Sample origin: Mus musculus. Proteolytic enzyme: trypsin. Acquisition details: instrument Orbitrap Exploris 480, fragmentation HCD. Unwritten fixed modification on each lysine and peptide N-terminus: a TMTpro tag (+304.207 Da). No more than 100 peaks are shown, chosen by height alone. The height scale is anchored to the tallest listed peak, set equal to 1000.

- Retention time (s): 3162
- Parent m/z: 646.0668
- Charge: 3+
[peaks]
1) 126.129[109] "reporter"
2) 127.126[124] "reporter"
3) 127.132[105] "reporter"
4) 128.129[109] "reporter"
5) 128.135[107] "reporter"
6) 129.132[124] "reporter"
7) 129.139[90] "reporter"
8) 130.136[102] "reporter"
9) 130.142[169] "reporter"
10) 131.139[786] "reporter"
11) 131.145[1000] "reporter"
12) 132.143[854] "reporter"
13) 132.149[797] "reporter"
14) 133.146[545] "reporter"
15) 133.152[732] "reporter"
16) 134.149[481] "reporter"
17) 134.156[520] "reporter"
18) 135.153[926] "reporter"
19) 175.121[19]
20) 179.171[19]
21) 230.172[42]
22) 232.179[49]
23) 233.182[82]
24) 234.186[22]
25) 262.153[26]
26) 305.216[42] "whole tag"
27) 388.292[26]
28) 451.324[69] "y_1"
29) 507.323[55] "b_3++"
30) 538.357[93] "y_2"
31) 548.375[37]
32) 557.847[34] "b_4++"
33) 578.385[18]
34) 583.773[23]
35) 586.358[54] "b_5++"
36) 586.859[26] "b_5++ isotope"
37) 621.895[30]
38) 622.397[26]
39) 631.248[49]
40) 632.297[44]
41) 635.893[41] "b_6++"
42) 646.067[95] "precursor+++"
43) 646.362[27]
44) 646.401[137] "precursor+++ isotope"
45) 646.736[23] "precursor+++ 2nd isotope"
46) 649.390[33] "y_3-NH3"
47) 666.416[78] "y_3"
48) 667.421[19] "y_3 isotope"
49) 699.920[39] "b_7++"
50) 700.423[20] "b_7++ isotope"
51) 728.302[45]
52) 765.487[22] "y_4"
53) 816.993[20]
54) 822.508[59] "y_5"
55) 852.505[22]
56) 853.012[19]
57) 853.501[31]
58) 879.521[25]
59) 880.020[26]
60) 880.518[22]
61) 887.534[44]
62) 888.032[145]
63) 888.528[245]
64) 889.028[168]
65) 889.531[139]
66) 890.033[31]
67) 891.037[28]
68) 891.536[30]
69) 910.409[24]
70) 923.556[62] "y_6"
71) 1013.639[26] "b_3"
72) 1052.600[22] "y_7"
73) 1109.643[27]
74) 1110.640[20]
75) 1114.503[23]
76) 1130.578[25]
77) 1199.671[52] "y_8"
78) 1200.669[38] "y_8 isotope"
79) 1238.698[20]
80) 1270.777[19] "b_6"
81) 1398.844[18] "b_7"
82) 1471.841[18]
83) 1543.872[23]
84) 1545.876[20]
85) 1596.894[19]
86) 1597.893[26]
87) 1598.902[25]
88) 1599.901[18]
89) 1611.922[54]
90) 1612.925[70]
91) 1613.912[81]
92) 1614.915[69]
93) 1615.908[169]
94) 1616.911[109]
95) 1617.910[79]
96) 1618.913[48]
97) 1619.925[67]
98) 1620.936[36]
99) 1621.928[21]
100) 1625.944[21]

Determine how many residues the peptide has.
Length: 9 residues.

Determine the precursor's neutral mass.
Take the m/z, subtract 1.00728, multiply what remains by 3, and you get 1935.179 Da.

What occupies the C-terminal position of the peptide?
Lysine [K].

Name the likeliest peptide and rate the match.
KFETGVQSK (99%)